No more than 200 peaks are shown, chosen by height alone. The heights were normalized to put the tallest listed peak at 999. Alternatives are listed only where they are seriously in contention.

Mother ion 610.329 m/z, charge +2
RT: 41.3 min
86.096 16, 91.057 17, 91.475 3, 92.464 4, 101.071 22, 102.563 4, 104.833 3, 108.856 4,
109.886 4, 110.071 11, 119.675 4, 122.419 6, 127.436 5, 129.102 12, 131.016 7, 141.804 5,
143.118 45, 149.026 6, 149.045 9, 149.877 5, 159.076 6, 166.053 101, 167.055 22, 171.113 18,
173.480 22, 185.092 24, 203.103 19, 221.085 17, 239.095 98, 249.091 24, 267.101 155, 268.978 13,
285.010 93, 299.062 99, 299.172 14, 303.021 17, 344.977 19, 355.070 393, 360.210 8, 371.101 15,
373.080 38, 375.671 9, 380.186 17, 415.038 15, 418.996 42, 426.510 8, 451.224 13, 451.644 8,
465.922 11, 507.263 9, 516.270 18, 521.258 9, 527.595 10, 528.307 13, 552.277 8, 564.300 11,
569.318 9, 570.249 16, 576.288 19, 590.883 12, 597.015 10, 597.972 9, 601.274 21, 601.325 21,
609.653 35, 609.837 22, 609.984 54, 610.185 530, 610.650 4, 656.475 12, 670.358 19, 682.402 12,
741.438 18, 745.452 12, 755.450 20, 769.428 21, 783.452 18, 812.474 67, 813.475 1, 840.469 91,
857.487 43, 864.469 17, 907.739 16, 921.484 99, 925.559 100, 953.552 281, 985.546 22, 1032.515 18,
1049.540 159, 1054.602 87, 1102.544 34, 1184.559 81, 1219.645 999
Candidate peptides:
1) AVQGGRLSAITM(ox) (prob. 0.99)
Elemental formula: C50H90N16O17S
Monoisotopic mass: 1218.6391 Da
Matched intensity: 55%
Bonds covered: 9 of 11
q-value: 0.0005
Protein: Protein polybromo-1 (PBRM1, Q86U86)
Residues: 336-347
Taxon: Homo sapiens
Neutral mass: 1218.643 Da
Ions assigned: {"1219.645": "p", "953.552": "b10", "1049.540": "y10", "267.101": "y2", "166.053": "y1", "925.559": "a10", "921.484": "y9", "840.469": "b9", "1054.602": "b11", "812.474": "a9", "143.118": "a2", "857.487": "y9-CH4SO", "249.091": "y2-H2O", "167.055": "y1 isotope", "985.546": "y10-CH4SO", "101.071": "Imm-Q", "601.325": "p-H2O(2+)", "769.428": "b8", "203.103": "y2-CH4SO", "1032.515": "y10-NH3", "516.270": "y10-H2O(2+)", "171.113": "b2", "741.438": "a8", "380.186": "y3", "864.469": "y8", "86.096": "Imm-L/I", "299.172": "b3", "451.224": "y4", "682.402": "b7", "569.318": "b6", "813.475": "a9 isotope"}

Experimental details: The material is from Homo sapiens. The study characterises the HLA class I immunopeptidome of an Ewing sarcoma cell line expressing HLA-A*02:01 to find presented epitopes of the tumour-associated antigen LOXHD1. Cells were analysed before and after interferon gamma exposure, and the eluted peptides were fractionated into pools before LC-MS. Recorded for this sample: run type: fraction series; strain: SK-N-MC expressing HLA-A*02:01; material: cells; health: Ewing sarcoma; treatment: untreated; extract: HLA class I peptides (bb7.2 immunoprecipitation); fraction: 9. No protease was added before measurement. Measurements were performed with Orbitrap Fusion as the instrument.